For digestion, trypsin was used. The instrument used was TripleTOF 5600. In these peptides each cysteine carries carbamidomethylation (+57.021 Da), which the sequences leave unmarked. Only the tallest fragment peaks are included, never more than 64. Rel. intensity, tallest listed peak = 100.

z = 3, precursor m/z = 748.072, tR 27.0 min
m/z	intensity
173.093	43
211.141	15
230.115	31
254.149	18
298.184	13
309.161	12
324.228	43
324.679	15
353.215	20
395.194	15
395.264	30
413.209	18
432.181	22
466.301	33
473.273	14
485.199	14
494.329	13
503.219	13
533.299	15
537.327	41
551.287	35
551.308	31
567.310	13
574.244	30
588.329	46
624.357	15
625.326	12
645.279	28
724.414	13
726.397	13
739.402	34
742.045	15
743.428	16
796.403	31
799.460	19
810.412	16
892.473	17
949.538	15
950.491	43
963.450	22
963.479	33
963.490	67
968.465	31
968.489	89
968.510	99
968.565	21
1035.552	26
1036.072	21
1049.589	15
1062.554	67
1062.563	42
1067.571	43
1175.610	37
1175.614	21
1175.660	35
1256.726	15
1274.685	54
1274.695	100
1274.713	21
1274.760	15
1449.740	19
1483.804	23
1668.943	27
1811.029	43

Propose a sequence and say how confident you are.
AHGLATPISDVLVPLLAAASDGPG
How sure: 99%
Other contenders: none found

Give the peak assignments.
* 968.51 = y(11)+
* 1062.55 = b(11)+
* 963.49 = b(10)+
* 588.33 = b(12)++
* 173.09 = y(2)+
* 1811.03 = b(19)+
* 324.23 = int PLL
* 1067.57 = y(12)+
* 950.49 = y(11)-H2O+
* 1175.66 = b(12)+
* 551.29 = b(6)+
* 466.30 = int PLLAA
* 230.12 = y(3)+
* 574.24 = y(7)+
* 395.26 = int PLLA
* 645.28 = y(8)+
* 1668.94 = b(17)+
* 1035.55 = b(22)++
* 432.18 = y(5)+
* 1274.71 = b(13)+
* 799.46 = b(16)++
* 413.21 = int PISD
* 743.43 = b(8)-H2O+
* 211.14 = int PI
* 533.30 = b(6)-H2O+
* 1049.59 = y(12)-H2O+
* 324.68 = b(7)++
* 742.05 = precursor-H2O+++
* 949.54 = b(20)++
* 1256.73 = b(13)-H2O+
* 485.20 = y(6)-H2O+
* 503.22 = y(6)+

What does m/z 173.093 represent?
m/z 173.093 = y(2)+; the last 2 residues (PG), charge 1+.